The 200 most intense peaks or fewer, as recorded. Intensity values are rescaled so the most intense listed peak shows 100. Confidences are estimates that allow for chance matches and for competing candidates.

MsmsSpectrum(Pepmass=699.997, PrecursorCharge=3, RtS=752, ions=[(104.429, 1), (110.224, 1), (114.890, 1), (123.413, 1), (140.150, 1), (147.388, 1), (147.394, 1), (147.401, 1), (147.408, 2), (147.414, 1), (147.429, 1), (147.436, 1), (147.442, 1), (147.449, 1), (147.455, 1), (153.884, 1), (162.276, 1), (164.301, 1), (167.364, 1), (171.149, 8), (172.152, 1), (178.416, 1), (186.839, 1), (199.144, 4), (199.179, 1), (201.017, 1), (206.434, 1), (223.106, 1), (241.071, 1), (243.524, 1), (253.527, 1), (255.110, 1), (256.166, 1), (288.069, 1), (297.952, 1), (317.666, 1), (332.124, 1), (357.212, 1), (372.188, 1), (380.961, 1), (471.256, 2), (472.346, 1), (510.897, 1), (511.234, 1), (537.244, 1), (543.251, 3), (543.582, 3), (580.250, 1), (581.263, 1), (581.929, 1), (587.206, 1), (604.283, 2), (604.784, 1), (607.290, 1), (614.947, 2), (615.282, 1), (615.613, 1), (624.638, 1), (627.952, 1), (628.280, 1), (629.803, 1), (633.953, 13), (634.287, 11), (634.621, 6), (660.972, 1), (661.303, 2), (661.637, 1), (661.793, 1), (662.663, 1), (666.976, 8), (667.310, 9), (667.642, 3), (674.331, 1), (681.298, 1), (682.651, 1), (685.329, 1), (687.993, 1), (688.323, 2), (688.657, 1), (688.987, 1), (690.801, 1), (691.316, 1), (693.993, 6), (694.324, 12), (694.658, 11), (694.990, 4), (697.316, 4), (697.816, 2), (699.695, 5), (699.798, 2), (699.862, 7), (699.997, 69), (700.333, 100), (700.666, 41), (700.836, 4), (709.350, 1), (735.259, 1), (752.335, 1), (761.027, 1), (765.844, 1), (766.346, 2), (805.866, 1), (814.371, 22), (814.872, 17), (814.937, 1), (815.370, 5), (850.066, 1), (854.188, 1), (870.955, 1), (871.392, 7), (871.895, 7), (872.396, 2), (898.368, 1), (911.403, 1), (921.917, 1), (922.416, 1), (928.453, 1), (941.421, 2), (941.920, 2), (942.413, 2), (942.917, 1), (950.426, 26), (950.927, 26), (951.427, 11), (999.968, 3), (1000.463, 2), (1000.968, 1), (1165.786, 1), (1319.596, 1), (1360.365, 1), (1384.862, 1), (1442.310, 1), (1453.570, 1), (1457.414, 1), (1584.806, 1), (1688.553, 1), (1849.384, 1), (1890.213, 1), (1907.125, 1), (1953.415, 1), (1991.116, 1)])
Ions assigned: a2+ = 171.149, a2+ M+1 = 172.152, b2+ = 199.144, b3+ = 256.166, b4+ = 357.212, VGTN internal = 372.188, b5+ = 471.256, y5+ = 580.250, y12++ = 604.283, y12++ M+1 = 604.784, y18+++ = 614.947, y18+++ M+1 = 615.282, y18+++ M+2 = 615.613, b13-NH3++ = 629.803, y19+++ = 633.953, y19+++ M+1 = 634.287, y19+++ M+2 = 634.621, y13++ = 661.793, y20+++ = 666.976, y20+++ M+1 = 667.310, y20+++ M+2 = 667.642, y6+ = 681.298, p-H2O+++ = 693.993, p-NH3+++ = 694.324, p-NH3+++ M+1 = 694.658, p-NH3+++ M+2 = 694.990, y14++ = 697.316, y14++ M+1 = 697.816, p+++ = 699.997, p+++ M+1 = 700.333, p+++ M+2 = 700.666, b15++ = 709.350, y7+ = 752.335, y15++ = 765.844, y15++ M+1 = 766.346, y16++ = 814.371, y16++ M+1 = 814.872, y16++ M+2 = 815.370, y17++ = 871.392, y17++ M+1 = 871.895, y17++ M+2 = 872.396, y18++ = 921.917, y18++ M+1 = 922.416, y19-H2O++ = 941.421, y19-NH3++ = 941.920, y19-NH3++ M+1 = 942.413, y19-NH3++ M+2 = 942.917, y19++ = 950.426, y19++ M+1 = 950.927, y19++ M+2 = 951.427, y20++ = 999.968, y20++ M+1 = 1000.463, y20++ M+2 = 1000.968
Best candidate: VVGTNPHADRNGGAATC[+57.0215]ASSR
Est. probability: 99%
Modified residues: carbamidomethylation on C17 | Elemental formula: C82H136N32O31S | Calculated monoisotopic mass: 2096.9770 Da | Explained intensity: 85% | Observed mass: 2096.969 Da | Residues whose order the peaks leave open: R10-A14, C17-R21

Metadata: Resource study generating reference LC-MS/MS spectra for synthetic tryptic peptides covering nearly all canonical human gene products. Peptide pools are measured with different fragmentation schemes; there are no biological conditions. The sample: run type: standard. Which fragmentation method? HCD. Sample: chemically synthesised peptides.